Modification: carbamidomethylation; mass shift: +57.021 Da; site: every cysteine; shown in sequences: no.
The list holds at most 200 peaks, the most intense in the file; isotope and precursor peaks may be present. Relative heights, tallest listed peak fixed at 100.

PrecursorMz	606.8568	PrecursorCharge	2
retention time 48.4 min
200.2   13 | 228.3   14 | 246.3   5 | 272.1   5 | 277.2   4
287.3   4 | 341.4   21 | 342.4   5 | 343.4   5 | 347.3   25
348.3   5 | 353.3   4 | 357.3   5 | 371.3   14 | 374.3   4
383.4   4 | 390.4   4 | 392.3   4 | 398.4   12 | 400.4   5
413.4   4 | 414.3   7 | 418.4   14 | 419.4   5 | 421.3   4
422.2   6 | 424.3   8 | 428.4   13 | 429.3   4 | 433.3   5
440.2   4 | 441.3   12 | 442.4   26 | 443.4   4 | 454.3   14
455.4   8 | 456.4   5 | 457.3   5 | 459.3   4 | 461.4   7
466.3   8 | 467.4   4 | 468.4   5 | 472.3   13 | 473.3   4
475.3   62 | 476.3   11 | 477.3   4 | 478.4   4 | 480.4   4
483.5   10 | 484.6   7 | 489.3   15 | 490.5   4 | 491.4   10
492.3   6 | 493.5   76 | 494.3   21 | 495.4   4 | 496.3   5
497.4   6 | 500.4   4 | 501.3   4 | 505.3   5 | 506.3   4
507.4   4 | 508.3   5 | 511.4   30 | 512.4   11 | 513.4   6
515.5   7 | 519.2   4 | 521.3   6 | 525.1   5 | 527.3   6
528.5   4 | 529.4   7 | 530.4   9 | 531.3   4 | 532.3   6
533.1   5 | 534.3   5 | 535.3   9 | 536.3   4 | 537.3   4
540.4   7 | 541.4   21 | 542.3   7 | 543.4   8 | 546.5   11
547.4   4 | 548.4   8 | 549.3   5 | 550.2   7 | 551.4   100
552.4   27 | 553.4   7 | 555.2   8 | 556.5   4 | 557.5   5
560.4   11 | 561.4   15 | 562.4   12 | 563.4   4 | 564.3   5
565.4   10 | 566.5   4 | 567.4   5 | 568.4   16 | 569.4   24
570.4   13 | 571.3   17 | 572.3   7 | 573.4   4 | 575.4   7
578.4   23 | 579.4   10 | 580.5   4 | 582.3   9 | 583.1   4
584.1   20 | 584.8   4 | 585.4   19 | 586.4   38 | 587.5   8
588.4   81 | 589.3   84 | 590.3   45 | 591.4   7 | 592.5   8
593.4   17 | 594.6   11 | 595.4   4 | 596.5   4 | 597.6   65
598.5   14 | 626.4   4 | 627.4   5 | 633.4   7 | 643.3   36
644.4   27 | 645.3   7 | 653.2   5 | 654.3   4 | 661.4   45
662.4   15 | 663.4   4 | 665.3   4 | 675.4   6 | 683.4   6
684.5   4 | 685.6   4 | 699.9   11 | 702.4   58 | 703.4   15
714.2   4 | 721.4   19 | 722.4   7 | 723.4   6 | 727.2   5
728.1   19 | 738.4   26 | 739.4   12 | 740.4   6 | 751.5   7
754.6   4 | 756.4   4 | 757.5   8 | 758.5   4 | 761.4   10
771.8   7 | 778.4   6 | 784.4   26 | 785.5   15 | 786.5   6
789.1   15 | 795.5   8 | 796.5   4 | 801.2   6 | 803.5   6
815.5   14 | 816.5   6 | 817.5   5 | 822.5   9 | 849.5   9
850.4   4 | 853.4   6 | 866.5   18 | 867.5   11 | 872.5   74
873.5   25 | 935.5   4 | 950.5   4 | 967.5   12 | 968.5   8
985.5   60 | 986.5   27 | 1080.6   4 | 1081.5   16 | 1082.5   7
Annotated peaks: 347.3 -> y3+ +TAR, 475.3 -> y5+ +GA, 702.4 -> y7+ +VQ, 815.5 -> y8+ +L, 872.5 -> y9+ +G, 985.5 -> y10+ +L, 493.5 -> y10++, 341.4 -> b3+ +NIL, 511.4 -> b5+ +GL, 738.4 -> b7+ +VQ, 795.5 -> b8+ +G, 866.5 -> b9+ +A, 967.5 -> b10+ +T, 592.5 -> b6-H2O+, 721.4 -> b7-NH3+, 778.4 -> b8-NH3+, 849.5 -> b9-NH3+, 950.5 -> b10-NH3+, 200.2 -> a2+, 597.6 -> precursor-H2O++, 476.3 -> y5+ isotope, 512.4 -> b5+ isotope, 703.4 -> y7+ isotope, 722.4 -> b7-NH3+ isotope, 739.4 -> b7+ isotope, 796.5 -> b8+ isotope, 816.5 -> y8+ isotope, 850.4 -> b9-NH3+ isotope, 867.5 -> b9+ isotope, 873.5 -> y9+ isotope, 986.5 -> y10+ isotope
Candidate: NILGLVQGATAR [99%]
Molecular formula: C52H93N17O16
Intensity explained: 30%
Bond coverage: 8 of 11
From protein: Uncharacterized protein (CHLRE_09g414200v5, A8J4X1)
Neutral mass: 1211.699 Da

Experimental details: Organism: Chlamydomonas reinhardtii. Experimental condition: run type: fraction series; material: whole cells; fraction: 50. Digest: trypsin. Spectra were acquired by CID fragmentation. Fragment tolerance: 0.5 m/z.